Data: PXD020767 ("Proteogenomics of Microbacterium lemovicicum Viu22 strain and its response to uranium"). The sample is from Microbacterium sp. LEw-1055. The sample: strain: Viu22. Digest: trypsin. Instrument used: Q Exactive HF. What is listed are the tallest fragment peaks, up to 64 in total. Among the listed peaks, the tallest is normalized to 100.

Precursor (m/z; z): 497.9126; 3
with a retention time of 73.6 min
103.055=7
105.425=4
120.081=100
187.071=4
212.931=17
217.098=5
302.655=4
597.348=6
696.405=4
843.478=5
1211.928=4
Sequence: FDGEAEFVAHITR
Confidence: 0.90
Modifications: none
Calculated monoisotopic mass: 1490.7154 Da
Cleavages seen: 3 of 12
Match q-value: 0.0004
Measured neutral mass: 1490.716 Da
Order not fixed by the main ion series: F1-E6, A9-R13
Peak assignments: 120.081 immonium F, 187.071 int(GE), 597.348 y5, 696.405 y6, 843.478 y7